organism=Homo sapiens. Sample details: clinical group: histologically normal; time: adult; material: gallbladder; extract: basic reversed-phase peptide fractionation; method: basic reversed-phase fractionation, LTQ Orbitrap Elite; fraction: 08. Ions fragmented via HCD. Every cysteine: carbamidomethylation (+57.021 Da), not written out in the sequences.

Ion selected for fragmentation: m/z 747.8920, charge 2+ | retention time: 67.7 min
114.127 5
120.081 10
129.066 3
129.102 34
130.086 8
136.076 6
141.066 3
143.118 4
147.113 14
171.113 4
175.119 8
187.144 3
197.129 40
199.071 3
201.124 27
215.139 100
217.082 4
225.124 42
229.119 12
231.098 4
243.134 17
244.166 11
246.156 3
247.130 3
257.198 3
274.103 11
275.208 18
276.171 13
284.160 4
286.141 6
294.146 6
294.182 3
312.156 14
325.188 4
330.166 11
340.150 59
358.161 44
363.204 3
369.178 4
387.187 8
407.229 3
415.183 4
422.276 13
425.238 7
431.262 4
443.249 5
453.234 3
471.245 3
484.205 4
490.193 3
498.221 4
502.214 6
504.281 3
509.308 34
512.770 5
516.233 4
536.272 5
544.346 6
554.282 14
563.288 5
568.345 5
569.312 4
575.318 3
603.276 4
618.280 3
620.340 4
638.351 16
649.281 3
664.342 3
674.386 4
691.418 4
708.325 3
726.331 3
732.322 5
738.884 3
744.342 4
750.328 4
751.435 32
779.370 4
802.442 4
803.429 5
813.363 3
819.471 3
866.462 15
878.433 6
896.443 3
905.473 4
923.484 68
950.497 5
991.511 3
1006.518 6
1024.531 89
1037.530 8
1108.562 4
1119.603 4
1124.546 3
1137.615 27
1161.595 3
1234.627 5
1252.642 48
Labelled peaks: {"Imm-F": 120.081, "y1-H2O": 129.102, "y1-NH3": 130.086, "y1": 147.113, "internal ES-H2O": 199.071, "internal LD-CO": 201.124, "a2": 215.139, "internal ES": 217.082, "b2-H2O": 225.124, "internal LD": 229.119, "b2": 243.134, "y2-H2O": 257.198, "internal TGD": 274.103, "y2": 275.208, "internal FK": 276.171, "internal GDL": 286.141, "a3": 330.166, "b3-H2O": 340.150, "b3": 358.161, "internal SFK": 363.204, "internal DLTG": 387.187, "internal GDLE": 415.183, "y3": 422.276, "a4": 443.249, "b4-H2O": 453.234, "b4": 471.245, "y4": 509.308, "y9 2+": 512.770, "b5-H2O": 554.282, "y10 2+": 569.312, "y5-H2O": 620.340, "y5": 638.351, "b7-H2O": 726.331, "prec-H2O 2+": 738.884, "b7": 744.342, "y6": 751.435, "y7": 866.462, "y8-H2O": 905.473, "y8": 923.484, "y9-H2O": 1006.518, "y9": 1024.531, "y10-H2O": 1119.603, "y10": 1137.615, "y11-H2O": 1234.627, "y11": 1252.642}
Assignment: ELDLTGDLESFKK
Confidence: almost certain
Lower-ranked matches: none
Calculated monoisotopic mass: 1493.7613 Da
Mass error: +5.4 ppm
Bond coverage: 11 of 12
Organism: Homo sapiens